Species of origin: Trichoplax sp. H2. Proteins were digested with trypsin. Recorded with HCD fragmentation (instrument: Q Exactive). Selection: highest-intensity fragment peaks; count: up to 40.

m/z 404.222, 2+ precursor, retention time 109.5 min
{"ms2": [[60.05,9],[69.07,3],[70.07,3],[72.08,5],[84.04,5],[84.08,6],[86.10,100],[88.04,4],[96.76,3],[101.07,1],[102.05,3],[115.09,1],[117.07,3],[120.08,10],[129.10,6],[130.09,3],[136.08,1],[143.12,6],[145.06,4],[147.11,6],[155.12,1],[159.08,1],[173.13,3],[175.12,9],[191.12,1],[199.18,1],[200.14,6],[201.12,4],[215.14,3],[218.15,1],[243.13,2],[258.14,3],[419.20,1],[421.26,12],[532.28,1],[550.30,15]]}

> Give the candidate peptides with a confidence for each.
  SGIEFVR	90%

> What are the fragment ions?
y1 at 175.12, y3 at 421.26, y4 at 550.30, b2 at 145.06, b3 at 258.14, y4-H2O at 532.28, a1 at 60.05, a2 at 117.07, internal IE-CO at 215.14, internal IE at 243.13, imm. V at 72.08, imm. E-H2O at 84.04, imm. L/I at 86.10, imm. E at 102.05, imm. F at 120.08

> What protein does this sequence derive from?
Acyl-coenzyme A oxidase (TRIADDRAFT_28074, B3S2A7, Trichoplax adhaerens), residues 514 to 520 (shared; other genes: 2).

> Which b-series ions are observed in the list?
b2 and b3.